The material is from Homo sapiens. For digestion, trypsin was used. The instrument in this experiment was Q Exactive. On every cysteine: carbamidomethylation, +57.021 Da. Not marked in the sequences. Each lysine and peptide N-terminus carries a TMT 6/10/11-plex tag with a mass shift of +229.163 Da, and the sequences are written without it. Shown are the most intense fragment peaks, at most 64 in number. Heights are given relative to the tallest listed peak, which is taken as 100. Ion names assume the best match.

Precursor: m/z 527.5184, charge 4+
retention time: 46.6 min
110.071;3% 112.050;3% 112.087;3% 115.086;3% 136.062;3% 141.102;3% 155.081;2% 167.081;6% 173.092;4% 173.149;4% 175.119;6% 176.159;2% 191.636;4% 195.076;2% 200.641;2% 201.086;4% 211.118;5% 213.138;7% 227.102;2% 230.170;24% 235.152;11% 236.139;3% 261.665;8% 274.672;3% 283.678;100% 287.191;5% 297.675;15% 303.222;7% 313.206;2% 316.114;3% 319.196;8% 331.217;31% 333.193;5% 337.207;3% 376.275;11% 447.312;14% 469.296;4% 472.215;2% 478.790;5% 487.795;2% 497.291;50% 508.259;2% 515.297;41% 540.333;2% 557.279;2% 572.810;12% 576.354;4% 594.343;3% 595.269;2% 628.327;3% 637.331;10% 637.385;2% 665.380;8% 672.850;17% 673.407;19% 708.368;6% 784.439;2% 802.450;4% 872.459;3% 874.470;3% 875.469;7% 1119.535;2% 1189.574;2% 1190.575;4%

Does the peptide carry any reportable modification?
Yes. The peptide carries the following: phosphorylation on S3.

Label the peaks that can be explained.
376.28: y1, 447.31: y2, 576.35: y3, 673.41: y4, 337.21: y4^2, 802.45: y5, 515.30: y7^2, 572.81: y8^2, 637.33: y9^2, 672.85: y10^2, 708.37: y11^2, 331.22: b1, 595.27: b3, 784.44: y5-H2O, 628.33: y9-H2O^2, 497.29: b3-H3PO4, 594.34: b4-H3PO4, 665.38: b5-H3PO4, 303.22: a1, 173.09: AE-CO internal, 201.09: AE internal, 227.10: EP internal, 316.11: AED internal, 472.22: EDAR internal, 112.09: immonium R-NH3, 230.17: whole tag

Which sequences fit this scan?
1) TPS(+79.97)PAAEDAREPEAK - 98%

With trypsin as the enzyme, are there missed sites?
The sequence shows 1: after R10.